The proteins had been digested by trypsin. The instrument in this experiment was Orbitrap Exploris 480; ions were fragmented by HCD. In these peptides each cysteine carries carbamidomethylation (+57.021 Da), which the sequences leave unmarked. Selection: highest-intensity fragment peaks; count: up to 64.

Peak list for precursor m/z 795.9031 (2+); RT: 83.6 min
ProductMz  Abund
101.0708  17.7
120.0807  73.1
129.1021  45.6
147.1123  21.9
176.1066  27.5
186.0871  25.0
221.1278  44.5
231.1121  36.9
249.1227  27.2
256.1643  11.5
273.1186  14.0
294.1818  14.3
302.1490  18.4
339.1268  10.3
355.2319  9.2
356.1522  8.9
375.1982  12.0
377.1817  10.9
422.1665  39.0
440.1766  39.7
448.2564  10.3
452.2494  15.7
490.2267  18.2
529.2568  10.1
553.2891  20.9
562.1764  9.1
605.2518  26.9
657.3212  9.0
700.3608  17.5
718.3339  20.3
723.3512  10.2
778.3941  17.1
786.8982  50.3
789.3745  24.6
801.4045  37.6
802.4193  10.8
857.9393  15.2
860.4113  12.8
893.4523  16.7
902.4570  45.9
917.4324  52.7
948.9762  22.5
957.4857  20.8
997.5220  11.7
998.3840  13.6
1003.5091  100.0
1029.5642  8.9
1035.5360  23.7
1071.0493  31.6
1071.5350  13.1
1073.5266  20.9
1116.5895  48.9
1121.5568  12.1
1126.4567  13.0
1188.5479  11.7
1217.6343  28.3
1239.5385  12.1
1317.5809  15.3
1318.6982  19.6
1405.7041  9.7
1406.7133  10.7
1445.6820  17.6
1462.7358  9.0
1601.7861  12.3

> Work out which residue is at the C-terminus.
Lysine, symbol K.

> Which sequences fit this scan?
{"QGSTTLTTTFTGTFK": 0.99}

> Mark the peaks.
1003.5091 → y(9)
120.0807 → imm. F
786.8982 → parent-H2O++
1116.5895 → y(10)
902.4570 → y(8)
129.1021 → y(1)-H2O
221.1278 → TF-CO internal
801.4045 → y(7)
231.1121 → TF-H2O internal
1217.6343 → y(11)
249.1227 → TF internal
186.0871 → b(2)
147.1123 → y(1)
553.2891 → y(5)
1318.6982 → y(12)
101.0708 → a(1)
700.3608 → y(6)
452.2494 → y(4)
294.1818 → y(2)
273.1186 → b(3)
1121.5568 → b(11)-H2O
1406.7133 → y(13) iso1
723.3512 → y(14)-NH3++
1405.7041 → y(13)
1462.7358 → y(14)
356.1522 → b(4)-H2O

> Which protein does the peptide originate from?
GTP cyclohydrolase 1 (folE, Q1MGA4, Rhizobium johnstonii), residues 174 to 188 (other genes whose proteins hold it: 1).

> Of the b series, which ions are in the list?
b2 and b3.

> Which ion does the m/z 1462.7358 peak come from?
The annotation at m/z 1462.7358 is y(14), which stands for the last 14 residues (GSTTLTTTFTGTFK), charge 1+.

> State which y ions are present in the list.
y1, y2, y4, y5, y6, y7, y8, y9, y10, y11, y12, y13 and y14.